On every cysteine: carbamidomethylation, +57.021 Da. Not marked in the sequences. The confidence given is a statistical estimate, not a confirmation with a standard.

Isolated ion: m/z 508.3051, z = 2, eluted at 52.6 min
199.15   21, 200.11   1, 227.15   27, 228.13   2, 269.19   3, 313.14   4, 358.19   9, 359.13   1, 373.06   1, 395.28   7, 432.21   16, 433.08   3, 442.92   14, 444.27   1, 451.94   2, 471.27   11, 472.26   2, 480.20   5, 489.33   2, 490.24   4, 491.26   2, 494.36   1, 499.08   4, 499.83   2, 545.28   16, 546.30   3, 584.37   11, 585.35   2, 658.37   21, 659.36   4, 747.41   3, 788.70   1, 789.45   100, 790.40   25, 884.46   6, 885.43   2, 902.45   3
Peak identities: y2 = 269.19; y3 = 432.21; y4 = 545.28; y5 = 658.37; y6 = 789.45; y6^2 = 395.28; y7 = 902.45; b2 = 227.15; b3 = 358.19; b4 = 471.27; b5 = 584.37; b6 = 747.41; b7 = 884.46; b7^2 = 442.92; a2 = 199.15; b3 M+1 = 359.13; y3 M+1 = 433.08; b4 M+1 = 472.26; y4 M+1 = 546.30; b5 M+1 = 585.35; y5 M+1 = 659.36; y6 M+1 = 790.40; b7 M+1 = 885.43
Proposed sequence: IIMILYHL
Confidence: confident
Modifications: none
Chemical formula: C50H82N10O10S
Monoisotopic mass: 1014.5936 Da
Precursor mass error: +2.0 ppm
Intensity explained: 91%
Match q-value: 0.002

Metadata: Recorded for this sample: run type: standard; material: synthetic tryptic peptide pool. Acquisition details: instrument Orbitrap Fusion ETD, fragmentation CID. Fragment tolerance: 0.5 m/z. No biological sample was used; the peptides were synthesised.